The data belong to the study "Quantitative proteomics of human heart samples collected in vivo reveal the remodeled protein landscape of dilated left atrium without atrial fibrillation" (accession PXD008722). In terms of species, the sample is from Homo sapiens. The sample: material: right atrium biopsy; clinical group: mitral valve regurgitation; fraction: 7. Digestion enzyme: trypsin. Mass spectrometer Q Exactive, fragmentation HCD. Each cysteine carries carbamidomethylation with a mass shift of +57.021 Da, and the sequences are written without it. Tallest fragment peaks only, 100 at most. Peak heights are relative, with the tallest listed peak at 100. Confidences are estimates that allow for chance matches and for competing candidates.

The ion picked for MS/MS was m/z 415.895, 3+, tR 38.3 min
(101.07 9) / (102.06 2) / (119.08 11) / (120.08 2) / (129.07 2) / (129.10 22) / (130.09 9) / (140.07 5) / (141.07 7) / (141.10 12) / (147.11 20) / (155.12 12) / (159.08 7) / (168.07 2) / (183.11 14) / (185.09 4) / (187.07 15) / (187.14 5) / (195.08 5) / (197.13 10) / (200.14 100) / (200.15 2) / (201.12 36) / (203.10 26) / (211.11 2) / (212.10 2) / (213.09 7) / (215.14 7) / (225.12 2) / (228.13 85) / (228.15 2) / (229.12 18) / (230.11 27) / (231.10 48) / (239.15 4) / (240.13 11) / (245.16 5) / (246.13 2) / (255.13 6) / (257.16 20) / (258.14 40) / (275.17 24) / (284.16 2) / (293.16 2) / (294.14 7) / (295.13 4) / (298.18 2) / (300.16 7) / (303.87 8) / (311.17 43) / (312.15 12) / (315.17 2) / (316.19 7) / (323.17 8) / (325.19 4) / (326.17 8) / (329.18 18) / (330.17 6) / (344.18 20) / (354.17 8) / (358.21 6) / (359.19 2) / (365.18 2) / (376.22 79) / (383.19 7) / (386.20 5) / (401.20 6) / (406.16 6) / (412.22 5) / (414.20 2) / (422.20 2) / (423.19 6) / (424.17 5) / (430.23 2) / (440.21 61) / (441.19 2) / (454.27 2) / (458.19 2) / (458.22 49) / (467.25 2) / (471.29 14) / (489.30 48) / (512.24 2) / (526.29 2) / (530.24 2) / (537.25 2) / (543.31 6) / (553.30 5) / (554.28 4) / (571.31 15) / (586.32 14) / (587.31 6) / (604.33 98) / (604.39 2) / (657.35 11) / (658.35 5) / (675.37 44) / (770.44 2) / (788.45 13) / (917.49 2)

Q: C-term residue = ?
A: Lysine, i.e. K.

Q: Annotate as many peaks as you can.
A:
101.07,immonium Q
102.06,immonium E
129.10,y1-H2O+
130.09,y1-NH3+
147.11,y1+
159.08,int(AD-CO)
187.07,int(AD)
187.14,int(IT-CO)
197.13,int(IT-H2O)
200.14,a2+
201.12,int(DL-CO)
203.10,int(TE-CO)
211.11,b2-NH3+
212.10,int(TQ-H2O)
213.09,int(TE-H2O)
215.14,int(IT)
228.13,b2+
229.12,int(DL)
230.11,int(TQ)
231.10,int(TE)
245.16,y4++
257.16,y2-H2O+
258.14,y2-NH3+
275.17,y2+
300.16,int(IAD)
311.17,b3-H2O+
312.15,b3-NH3+
326.17,int(ITE-H2O)
329.18,b3+
330.17,int(DLT)
344.18,int(ITE)
358.21,y3-H2O+
359.19,y3-NH3+
376.22,y3+
401.20,int(ADLT)
430.23,a4+
440.21,b4-H2O+
441.19,b4-NH3+
458.22,b4+
471.29,y4-H2O+
489.30,y4+
543.31,a5+
553.30,b5-H2O+
554.28,b5-NH3+
571.31,b5+
586.32,y5-H2O+
587.31,y5-NH3+
604.33,y5+
657.35,y6-H2O+
675.37,y6+
770.44,y7-H2O+
788.45,y7+
917.49,y8+

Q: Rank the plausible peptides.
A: NITEIADLTQK (99%)

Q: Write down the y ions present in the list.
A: y1, y2, y3, y4, y5, y6, y7 and y8.

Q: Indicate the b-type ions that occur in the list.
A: b2, b3, b4 and b5.

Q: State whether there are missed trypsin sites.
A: No.

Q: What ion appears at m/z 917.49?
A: Peak m/z 917.49 -> y8+: the last 8 residues (EIADLTQK), charge 1+.